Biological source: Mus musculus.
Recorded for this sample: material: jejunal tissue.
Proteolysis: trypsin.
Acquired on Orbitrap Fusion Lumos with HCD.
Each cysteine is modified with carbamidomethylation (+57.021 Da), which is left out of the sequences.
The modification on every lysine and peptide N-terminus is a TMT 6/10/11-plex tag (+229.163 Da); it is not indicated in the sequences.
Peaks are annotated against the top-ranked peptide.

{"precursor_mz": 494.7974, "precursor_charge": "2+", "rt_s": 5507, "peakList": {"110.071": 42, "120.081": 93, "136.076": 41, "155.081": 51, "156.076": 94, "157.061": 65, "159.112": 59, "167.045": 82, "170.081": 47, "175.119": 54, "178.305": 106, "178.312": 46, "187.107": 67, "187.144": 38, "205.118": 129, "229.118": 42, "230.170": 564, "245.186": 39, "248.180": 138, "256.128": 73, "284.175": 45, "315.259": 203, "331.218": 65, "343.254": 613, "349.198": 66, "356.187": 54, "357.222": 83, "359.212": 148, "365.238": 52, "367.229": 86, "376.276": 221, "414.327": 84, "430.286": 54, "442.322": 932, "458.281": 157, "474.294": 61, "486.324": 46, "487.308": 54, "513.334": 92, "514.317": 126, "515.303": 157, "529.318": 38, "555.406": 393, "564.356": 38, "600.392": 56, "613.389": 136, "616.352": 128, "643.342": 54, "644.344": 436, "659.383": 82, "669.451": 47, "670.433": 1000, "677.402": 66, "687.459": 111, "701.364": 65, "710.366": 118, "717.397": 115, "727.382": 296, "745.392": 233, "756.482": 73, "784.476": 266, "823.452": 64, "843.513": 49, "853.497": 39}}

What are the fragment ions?
205.118: y2
343.254: b1
442.322: b2
555.406: b3
670.433: b4
784.476: b5
187.107: y2-H2O
853.497: b6-H2O
315.259: a1
414.327: a2
756.482: a5
229.118: internal-LD
230.170: tag ion

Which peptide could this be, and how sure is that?
IVLDNSV
ID confidence: strong
Runners-up: none in contention

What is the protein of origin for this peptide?
Clathrin heavy chain 1 (Cltc, Q68FD5), residues 1011 to 1017; it is shared, with other genes numbering 1.

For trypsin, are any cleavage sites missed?
Zero.

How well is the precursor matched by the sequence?
Error in ppm: -0.1 (calculated m/z 494.7975).